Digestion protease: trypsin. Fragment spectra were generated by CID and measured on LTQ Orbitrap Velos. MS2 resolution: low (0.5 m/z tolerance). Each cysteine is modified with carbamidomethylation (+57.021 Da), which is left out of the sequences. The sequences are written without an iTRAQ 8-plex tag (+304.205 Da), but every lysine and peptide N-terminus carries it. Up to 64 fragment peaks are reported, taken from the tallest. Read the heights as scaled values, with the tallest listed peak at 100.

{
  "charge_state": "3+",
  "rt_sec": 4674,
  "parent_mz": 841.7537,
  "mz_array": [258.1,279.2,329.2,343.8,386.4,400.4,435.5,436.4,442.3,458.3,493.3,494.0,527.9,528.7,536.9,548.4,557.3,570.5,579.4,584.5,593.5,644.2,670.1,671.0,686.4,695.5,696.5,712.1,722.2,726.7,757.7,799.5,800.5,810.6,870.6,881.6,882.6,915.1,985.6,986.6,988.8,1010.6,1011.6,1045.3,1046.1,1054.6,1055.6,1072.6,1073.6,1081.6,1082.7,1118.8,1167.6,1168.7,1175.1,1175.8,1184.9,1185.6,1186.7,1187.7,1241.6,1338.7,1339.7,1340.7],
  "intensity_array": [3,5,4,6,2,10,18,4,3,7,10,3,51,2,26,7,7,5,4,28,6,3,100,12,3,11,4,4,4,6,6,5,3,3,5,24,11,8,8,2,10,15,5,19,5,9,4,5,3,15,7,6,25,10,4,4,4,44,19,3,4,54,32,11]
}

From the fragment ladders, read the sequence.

With a charge of 3+, the precursor at m/z 841.7537 amounts to 2522.239 Da as a neutral molecule.

Reading the y ions from the C-terminus, with water plus a proton (19.018) as the start:
y ion 548.4: +529.4 = a gap that may be K(+304.21) + P (this step gives no order)
y ion 695.5: +147.1 = F
y ion 881.6: +186.1 = a gap that may be W, or A + D, or E + G, or S + V (this step gives no order)
y ion 1010.6: +129.0 = E
y ion 1081.6: +71.0 = A
y ion 1241.6: +160.0 = C(+57.02)
y ion 1338.7: +97.1 = P
From: last y ion; to: whole peptide (MH+); difference: 1184.5 = a gap that this step does not resolve

b ladder from the N-terminus, baseline proton = 1.007:
b1 442.3: +441.3 = H with the terminal +304.21
b2 557.3: +115.0 = D
b3 686.4: +129.1 = E
b4 799.5: +113.1 = L/I
b5 870.6: +71.1 = A
b6 985.6: +115.0 = D
b7 1072.6: +87.0 = S
b8 1185.6: +113.0 = L/I

These steps get as far as HDELADSLPCAE<gap 186.1>F<gap 529.4>, leaving the gaps open. L stands for leucine or isoleucine, which have the same mass.

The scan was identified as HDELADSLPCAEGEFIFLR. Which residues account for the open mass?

The gap of 186.1 is GE, calculated 186.064.
The gap of 529.4 is IFLR, calculated 529.338.
The peptide's calculated mass is 2522.242 Da.

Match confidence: 99%
Ion assignments: 670.1 -> y11++, 1338.7 -> y11, 527.9 -> b7-H2O++, 1185.6 -> b8, 1339.7 -> y11 isotope, 584.5 -> b8-H2O++, 536.9 -> b7++, 1167.6 -> b8-H2O, 881.6 -> y7, 1186.7 -> b8 isotope, 1045.3 -> b16++, 1081.6 -> y9, 1010.6 -> y8, 695.5 -> y5, 882.6 -> y7 isotope, 493.3 -> b6++, 400.4 -> b4++, 1168.7 -> b8-H2O isotope, 988.8 -> b15++, 1054.6 -> b7-H2O, 985.6 -> b6, 915.1 -> b14++, 1082.7 -> y9 isotope, 548.4 -> y4, 557.3 -> b2, 1118.8 -> b17++, 593.5 -> b8++, 343.8 -> b3++, 726.7 -> y12++, 1011.6 -> y8 isotope, 799.5 -> b4, 870.6 -> b5, 1072.6 -> b7, 279.2 -> b2++, 1175.1 -> b18++, 1055.6 -> b7-H2O isotope, 722.2 -> b10++, 696.5 -> y5 isotope, 1241.6 -> y10, 442.3 -> b1, 686.4 -> b3, 800.5 -> b4 isotope, 1073.6 -> b7 isotope, 986.6 -> b6 isotope